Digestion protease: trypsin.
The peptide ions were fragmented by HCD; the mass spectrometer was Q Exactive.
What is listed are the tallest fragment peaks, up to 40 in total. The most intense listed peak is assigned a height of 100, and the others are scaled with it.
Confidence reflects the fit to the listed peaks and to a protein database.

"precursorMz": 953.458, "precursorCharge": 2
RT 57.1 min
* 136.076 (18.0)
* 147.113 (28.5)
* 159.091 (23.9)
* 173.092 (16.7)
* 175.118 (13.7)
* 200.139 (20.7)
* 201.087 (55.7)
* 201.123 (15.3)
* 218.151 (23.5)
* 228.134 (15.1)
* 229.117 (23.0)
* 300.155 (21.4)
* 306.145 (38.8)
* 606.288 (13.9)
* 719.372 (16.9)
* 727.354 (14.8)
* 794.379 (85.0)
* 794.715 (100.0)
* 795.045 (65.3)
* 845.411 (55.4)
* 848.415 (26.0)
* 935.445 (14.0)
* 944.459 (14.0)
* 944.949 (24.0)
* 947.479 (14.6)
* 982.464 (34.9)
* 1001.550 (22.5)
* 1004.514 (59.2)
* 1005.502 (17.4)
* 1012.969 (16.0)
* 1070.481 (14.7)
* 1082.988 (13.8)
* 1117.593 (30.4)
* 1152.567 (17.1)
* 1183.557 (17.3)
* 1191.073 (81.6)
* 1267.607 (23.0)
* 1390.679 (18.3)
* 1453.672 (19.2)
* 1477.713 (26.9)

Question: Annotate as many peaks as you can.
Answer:
147.11  y(1) +K
606.29  y(5)
719.37  y(6) +L
848.42  y(7) +E
947.48  y(8) +V
1004.51  y(9) +G
1117.59  y(10) +L
1390.68  y(13) +GSE
1477.71  y(14) +S
201.09  b(2) +AE
300.16  b(3) +V
173.09  a(2)
944.46  prec-H2O++
944.95  prec-NH3++

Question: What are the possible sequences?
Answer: AEVESGSELGVELQEAMK (98%)